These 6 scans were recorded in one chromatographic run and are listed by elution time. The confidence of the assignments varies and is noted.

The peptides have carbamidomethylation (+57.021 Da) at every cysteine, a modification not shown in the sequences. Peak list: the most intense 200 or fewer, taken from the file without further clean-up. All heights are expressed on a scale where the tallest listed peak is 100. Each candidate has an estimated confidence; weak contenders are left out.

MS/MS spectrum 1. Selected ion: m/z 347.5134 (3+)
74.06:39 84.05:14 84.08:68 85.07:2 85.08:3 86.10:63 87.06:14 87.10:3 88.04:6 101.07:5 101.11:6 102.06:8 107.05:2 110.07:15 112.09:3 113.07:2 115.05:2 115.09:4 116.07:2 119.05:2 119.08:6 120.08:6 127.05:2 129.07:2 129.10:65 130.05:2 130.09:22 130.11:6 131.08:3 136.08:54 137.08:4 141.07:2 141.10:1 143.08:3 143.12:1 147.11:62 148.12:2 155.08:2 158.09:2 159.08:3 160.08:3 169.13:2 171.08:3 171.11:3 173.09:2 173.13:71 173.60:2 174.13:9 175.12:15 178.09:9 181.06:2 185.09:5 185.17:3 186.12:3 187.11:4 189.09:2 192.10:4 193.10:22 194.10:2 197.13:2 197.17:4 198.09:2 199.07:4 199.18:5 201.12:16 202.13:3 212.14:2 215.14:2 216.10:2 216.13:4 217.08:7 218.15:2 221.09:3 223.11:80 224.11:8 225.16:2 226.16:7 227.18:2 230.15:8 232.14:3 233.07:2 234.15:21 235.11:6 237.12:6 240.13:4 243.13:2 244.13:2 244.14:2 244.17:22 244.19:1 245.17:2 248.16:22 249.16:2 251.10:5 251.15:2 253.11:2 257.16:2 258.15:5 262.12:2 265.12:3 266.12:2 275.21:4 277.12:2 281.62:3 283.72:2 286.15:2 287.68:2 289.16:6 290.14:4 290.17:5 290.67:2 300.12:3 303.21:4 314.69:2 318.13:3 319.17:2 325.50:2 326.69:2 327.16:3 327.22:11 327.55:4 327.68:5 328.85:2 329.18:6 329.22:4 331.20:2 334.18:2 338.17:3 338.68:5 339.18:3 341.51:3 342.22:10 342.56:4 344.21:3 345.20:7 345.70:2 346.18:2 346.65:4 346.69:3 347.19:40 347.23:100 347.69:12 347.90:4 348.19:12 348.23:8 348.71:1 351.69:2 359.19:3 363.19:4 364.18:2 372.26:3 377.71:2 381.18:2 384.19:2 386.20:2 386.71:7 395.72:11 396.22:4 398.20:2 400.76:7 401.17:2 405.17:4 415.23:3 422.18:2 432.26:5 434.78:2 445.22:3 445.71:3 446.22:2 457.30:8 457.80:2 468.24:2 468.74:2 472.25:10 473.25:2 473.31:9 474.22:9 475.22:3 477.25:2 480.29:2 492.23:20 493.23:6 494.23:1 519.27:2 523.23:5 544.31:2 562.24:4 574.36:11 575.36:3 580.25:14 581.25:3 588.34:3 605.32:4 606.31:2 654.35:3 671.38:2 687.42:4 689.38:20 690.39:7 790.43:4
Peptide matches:
#1 SYTSRRDR	25%
Fragment annotation: 74.06 imm T, 88.04 imm D, 112.09 imm R-NH3, 136.08 imm Y, 137.08 imm Y 13C, 158.09 y1-NH3, 175.12 y1, 223.11 a2, 224.11 a2 13C, 251.10 b2, 290.14 y2, 341.51 prec-H2O+++, 345.20 y5++, 345.70 y5++ 13C, 386.71 y6-H2O++, 395.72 y6++, 396.22 y6++ 13C, 468.24 y7-H2O++, 468.74 y7-H2O++ 13C, 477.25 y7++, 671.38 y5-H2O, 689.38 y5, 690.39 y5 13C, 790.43 y6

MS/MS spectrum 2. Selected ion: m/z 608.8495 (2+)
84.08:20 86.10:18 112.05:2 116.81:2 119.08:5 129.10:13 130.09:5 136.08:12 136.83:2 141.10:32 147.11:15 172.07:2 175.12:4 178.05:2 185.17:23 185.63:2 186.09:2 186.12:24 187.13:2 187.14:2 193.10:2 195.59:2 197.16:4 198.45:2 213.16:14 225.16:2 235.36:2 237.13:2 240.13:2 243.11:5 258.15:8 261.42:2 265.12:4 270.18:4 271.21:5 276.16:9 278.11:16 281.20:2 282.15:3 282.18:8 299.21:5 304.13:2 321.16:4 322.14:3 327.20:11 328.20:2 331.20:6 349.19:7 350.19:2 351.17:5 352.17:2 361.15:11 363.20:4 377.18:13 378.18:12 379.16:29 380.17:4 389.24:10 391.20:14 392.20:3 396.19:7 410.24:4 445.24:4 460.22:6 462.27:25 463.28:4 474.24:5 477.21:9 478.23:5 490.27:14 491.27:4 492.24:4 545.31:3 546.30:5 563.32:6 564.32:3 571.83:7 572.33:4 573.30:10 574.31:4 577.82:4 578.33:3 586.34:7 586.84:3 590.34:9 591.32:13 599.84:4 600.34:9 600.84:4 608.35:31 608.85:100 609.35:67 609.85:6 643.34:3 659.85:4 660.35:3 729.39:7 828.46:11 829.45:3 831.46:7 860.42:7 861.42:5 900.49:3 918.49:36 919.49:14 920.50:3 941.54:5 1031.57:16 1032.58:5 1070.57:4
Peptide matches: unidentified

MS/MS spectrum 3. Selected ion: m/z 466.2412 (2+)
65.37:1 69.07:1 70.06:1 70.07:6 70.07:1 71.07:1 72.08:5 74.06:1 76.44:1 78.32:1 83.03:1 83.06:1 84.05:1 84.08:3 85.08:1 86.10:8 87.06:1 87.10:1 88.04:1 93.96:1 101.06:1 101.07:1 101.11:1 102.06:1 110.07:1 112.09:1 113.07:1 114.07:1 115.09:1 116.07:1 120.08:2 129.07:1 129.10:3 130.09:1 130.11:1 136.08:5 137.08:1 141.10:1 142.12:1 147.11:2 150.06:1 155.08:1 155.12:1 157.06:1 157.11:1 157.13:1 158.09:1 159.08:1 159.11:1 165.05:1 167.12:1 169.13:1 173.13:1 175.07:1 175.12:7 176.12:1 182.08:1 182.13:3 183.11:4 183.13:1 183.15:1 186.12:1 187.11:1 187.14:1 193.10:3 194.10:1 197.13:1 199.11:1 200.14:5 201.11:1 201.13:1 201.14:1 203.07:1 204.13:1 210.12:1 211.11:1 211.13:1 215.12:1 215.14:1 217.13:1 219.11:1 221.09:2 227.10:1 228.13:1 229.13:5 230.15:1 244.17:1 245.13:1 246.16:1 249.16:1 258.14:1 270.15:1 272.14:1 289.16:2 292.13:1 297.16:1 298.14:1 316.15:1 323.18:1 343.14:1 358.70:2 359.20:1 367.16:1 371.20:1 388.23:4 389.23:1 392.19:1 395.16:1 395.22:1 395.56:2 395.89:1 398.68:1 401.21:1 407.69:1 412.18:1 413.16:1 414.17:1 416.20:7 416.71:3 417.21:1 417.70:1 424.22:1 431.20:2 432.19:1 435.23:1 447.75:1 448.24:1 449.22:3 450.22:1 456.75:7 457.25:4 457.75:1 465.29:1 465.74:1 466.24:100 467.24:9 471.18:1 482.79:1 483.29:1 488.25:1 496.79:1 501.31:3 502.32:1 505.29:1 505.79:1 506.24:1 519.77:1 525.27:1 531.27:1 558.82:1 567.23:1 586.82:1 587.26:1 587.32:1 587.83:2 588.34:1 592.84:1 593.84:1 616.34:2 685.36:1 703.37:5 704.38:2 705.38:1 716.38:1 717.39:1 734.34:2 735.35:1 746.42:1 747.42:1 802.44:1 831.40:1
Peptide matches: no confident match
Some peaks fit a peptide that may have been co-isolated: QVSDIVNR/2 at m/z 465.75, with 175.12 y1, 228.13 b2, 289.16 y2, 388.23 y3, 501.31 y4, 616.34 y5, 703.37 y6, 802.44 y7

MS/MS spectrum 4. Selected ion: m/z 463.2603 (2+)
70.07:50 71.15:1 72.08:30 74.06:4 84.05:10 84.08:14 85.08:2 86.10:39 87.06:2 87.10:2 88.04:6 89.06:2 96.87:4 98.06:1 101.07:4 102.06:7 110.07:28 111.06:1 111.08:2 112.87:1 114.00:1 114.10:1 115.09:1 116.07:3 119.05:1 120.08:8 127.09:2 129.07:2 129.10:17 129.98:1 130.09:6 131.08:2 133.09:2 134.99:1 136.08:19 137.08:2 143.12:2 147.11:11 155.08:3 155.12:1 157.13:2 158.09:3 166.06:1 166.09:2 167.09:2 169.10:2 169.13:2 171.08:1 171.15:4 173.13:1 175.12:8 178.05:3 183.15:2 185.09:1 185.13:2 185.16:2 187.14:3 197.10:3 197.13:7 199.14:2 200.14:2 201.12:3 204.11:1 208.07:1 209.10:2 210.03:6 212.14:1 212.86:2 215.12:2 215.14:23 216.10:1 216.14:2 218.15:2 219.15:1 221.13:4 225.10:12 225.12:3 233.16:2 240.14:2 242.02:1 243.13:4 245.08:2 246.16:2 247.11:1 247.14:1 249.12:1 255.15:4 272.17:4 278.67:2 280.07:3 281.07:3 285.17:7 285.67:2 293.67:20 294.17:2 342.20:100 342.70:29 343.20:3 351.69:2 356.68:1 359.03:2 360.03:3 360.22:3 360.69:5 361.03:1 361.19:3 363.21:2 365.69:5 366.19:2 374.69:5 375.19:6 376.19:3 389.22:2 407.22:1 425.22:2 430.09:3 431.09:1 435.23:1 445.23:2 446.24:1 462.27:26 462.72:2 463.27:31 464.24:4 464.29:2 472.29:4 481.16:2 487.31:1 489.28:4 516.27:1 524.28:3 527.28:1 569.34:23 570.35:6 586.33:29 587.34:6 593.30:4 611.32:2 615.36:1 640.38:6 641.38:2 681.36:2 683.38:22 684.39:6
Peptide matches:
#1 ELPPINSR	30%
Fragment annotation: 70.07 imm P, 84.05 imm E-H2O, 86.10 imm L/I, 87.06 imm N, 87.10 imm L/I 13C, 102.06 a1, 158.09 y1-NH3, 175.12 y1, 215.14 a2, 216.14 a2 13C, 225.12 b2-H2O, 243.13 b2, 293.67 y5++, 294.17 y5++ 13C, 342.20 y6++, 342.70 y6++ 13C, 343.20 y6++ 13C2, 489.28 y4, 586.33 y5, 587.34 y5 13C, 683.38 y6, 684.39 y6 13C
Likely also present: SHSLVSHAPSIPR/3 at m/z 463.25, with 225.10 b2, 272.17 y2, 425.22 b4, 472.29 y4, 524.28 b5, 569.34 y5, 611.32 b6, 640.38 y6

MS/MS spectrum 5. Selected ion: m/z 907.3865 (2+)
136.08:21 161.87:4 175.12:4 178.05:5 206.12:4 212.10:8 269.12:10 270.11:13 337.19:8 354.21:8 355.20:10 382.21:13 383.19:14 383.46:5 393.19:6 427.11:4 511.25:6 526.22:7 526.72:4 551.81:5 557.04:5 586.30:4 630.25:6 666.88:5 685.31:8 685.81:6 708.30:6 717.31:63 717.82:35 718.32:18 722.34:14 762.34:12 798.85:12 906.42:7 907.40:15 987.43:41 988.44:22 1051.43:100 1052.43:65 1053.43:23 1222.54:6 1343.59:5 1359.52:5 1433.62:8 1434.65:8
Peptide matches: no reliable match

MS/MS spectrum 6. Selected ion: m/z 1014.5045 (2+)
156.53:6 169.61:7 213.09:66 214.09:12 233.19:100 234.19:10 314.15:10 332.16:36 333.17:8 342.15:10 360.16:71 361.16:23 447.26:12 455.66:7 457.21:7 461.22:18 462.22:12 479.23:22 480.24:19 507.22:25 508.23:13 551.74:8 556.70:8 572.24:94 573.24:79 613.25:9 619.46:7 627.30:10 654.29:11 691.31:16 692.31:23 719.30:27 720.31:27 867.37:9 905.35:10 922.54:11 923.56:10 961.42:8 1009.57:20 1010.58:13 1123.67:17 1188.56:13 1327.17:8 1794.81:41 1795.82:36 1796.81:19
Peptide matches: unassigned

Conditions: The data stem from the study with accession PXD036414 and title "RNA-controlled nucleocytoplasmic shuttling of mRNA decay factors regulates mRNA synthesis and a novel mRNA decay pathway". Sample species: Saccharomyces cerevisiae. The sample: treatment: anti-FLAG pull-down (bait Xrn1-FLAG); extract: SDS-PAGE in-gel tryptic digest. Proteolysis: trypsin. Peptides were fragmented with HCD and the spectra were recorded on Q Exactive.